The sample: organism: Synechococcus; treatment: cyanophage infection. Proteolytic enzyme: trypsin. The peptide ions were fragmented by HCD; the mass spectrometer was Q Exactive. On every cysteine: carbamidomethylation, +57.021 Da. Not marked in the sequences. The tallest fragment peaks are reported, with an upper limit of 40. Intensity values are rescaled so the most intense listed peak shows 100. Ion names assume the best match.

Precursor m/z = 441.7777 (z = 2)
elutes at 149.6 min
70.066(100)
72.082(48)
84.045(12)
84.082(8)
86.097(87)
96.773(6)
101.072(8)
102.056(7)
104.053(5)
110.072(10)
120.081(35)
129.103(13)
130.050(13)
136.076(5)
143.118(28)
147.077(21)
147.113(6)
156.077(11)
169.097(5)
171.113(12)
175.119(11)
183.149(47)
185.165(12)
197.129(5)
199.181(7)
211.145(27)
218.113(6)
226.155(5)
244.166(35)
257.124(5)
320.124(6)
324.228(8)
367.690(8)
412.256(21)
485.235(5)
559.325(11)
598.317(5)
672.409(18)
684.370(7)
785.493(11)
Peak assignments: {"147.113": "y1", "244.166": "y2", "412.256": "y4", "559.325": "y5", "672.409": "y6", "785.493": "y7", "211.145": "b2", "324.228": "b3", "129.103": "y1-H2O", "226.155": "y2-H2O", "183.149": "a2", "169.097": "PA internal", "70.066": "immonium P", "84.082": "immonium K-NH3", "86.097": "immonium L/I", "120.081": "immonium F"}
Likeliest peptide: PLLFPAPK, probability 95%; or PILFPAPK, probability 5%
Leucine and isoleucine cannot be told apart here.
PTMs: none | Chemical formula: C45H71N9O9 | Calculated monoisotopic mass: 881.5375 Da | Mass error: +3.8 ppm | Share of listed intensity explained: 62% | Bonds covered: 6 of 7